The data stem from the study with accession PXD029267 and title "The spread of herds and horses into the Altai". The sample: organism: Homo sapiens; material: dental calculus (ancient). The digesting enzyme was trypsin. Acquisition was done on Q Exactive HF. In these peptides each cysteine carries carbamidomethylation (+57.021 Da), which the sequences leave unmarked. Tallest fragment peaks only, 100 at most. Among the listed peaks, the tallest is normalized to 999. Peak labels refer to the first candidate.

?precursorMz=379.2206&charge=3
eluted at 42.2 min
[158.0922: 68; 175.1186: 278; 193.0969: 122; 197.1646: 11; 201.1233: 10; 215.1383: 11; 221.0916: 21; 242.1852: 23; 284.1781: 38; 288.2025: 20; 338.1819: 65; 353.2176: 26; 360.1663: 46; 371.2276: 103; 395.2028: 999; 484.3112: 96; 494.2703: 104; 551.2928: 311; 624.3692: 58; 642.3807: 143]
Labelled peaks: 175.1186 y1 +R | 338.1819 y2 +Y | 395.2028 y3 +G | 494.2703 y4 +V | 551.2928 y5 +G | 242.1852 b2 +KL | 371.2276 b3 +E | 484.3112 b4 +L | 642.3807 b6 +TG | 158.0922 y1-NH3 | 353.2176 b3-H2O | 284.1781 b5-H2O(2+) | 624.3692 b6-H2O | 193.0969 internal GY-CO | 215.1383 internal LT | 221.0916 internal GY
Call: KLELTGVGYR
Reliability: confident, 99%
Calculated mass: 1134.6397 Da
Precursor mass error: +0.2 ppm
Intensity explained: 97%
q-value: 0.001
Precursor neutral mass: 1134.640 Da
Order not shown by the fragments: K1-L2